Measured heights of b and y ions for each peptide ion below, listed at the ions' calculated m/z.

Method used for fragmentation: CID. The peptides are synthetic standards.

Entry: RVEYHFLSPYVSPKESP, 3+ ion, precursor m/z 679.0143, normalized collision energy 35
203.103 2 y2+
332.145 1 y3+
343.174 42 b5++
385.219 10 b3+
416.709 59 b6++
453.732 1 y8++
460.240 5 y4+
473.251 41 b7++
502.258 48 y9++
516.767 70 b8++
545.774 20 y10++
548.283 14 b4+
557.293 27 y5+
565.293 10 b9++
602.316 3 y11++
644.325 35 y6+
646.825 52 b10++
685.342 37 b5+
696.359 52 b11++
739.875 42 b12++
743.393 22 y7+
744.380 9 y13++
788.401 4 b13++
825.912 11 y14++
832.410 10 b6+
852.449 13 b14++
890.433 2 y15++
906.457 13 y8+
916.970 30 b15++
945.494 29 b7+
960.486 100 b16++
1003.509 78 y9+
1032.526 50 b8+
1090.542 41 y10+
1203.626 9 y11+
1350.694 2 y12+
1391.711 2 b11+
1478.743 2 b12+

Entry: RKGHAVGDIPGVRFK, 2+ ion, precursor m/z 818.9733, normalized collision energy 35
285.203 3 b2+
479.284 12 b4+
516.291 6 b10++
544.317 3 y10++
549.351 3 y4+
550.321 12 b5+
594.336 6 b12++
606.372 15 y5+
648.365 3 y12++
649.389 12 b6+
672.386 100 b13++
676.875 6 y13++
703.425 61 y6+
706.411 21 b7+
740.923 18 y14++
745.921 45 b14++
821.438 61 b8+
931.536 6 y8+
934.522 45 b9+
988.557 9 y9+
1031.574 6 b10+
1087.626 9 y10+
1088.596 12 b11+
1158.663 9 y11+
1187.664 9 b12+
1352.743 21 y13+
1480.838 9 y14+

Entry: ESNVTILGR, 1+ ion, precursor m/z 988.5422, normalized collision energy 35
331.125 3 b3+
345.224 4 y3+
430.193 2 b4+
458.309 9 y4+
531.241 5 b5+
559.356 6 y5+
644.325 8 b6+
658.425 9 y6+
757.409 5 b7+
772.468 8 y7+
814.430 2 b8+
859.500 100 y8+

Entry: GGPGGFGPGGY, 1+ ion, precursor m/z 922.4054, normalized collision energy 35
269.124 2 b4+
393.177 17 y4+
450.198 35 y5+
473.214 8 b6+
530.236 7 b7+
597.267 15 y6+
627.289 3 b8+
654.288 9 y7+
684.310 4 b9+
711.310 4 y8+
741.331 11 b10+
808.362 100 y9+
865.384 4 y10+

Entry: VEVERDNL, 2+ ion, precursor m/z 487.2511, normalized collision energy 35
229.118 50 b2+
246.145 2 y2+
328.187 7 b3+
361.172 1 y3+
364.682 3 b6++
373.196 9 y6++
421.704 27 b7++
437.717 12 y7++
457.229 4 b4+
517.273 8 y4+
613.330 3 b5+
646.315 24 y5+
728.357 7 b6+
745.384 100 y6+
842.400 6 b7+
874.427 5 y7+

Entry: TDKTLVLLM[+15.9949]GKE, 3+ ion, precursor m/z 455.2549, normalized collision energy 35
148.060 15 y1+
173.092 3 b3++
217.082 5 b2+
240.610 6 y4++
276.155 3 y2+
280.158 4 b5++
297.152 58 y5++
329.692 35 b6++
333.177 47 y3+
345.177 13 b3+
353.694 100 y6++
386.234 71 b7++
403.228 17 y7++
442.776 91 b8++
446.225 76 b4+
459.770 3 y8++
480.212 97 y4+
510.294 8 y9++
516.294 53 b9++
544.805 15 b10++
559.309 37 b5+
574.341 23 y10++
593.296 99 y5+
608.852 96 b11++
631.855 4 y11++
658.377 85 b6+
706.380 42 y6+
771.461 53 b7+
805.449 3 y7+
884.545 10 b8+
1031.581 3 b9+